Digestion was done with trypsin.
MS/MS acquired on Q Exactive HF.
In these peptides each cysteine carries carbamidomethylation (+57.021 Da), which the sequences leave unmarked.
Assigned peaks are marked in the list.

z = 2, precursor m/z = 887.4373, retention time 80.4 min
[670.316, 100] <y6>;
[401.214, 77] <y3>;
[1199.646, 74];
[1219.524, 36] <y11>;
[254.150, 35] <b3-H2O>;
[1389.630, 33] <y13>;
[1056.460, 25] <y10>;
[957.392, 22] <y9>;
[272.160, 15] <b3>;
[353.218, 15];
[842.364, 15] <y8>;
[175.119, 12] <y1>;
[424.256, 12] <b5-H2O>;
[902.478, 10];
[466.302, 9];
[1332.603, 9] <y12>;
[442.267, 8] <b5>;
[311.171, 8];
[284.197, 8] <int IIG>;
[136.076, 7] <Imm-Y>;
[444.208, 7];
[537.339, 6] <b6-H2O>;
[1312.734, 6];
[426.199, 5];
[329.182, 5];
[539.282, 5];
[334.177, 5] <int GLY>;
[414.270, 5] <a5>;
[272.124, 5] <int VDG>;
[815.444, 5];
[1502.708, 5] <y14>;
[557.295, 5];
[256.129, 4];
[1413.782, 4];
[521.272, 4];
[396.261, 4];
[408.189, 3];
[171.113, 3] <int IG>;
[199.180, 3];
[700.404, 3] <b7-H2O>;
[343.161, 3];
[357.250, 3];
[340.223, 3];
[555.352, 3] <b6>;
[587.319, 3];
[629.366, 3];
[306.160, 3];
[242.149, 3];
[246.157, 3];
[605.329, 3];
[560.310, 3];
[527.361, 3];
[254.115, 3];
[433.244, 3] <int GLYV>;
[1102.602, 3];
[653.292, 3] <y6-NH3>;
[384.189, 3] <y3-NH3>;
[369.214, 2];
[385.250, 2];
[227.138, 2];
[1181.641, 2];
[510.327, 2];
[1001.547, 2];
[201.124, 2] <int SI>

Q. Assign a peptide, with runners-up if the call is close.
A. ASIIGLYVDGDPGDPER (prob. 99%)

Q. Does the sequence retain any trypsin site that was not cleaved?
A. None.

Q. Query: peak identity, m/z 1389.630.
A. The peak at m/z 1389.630 belongs to y13, i.e. the last 13 residues (GLYVDGDPGDPER), charge 1+.

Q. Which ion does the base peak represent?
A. The ion observed at m/z 670.316 is y6. It represents the last 6 residues (PGDPER), charge 1+.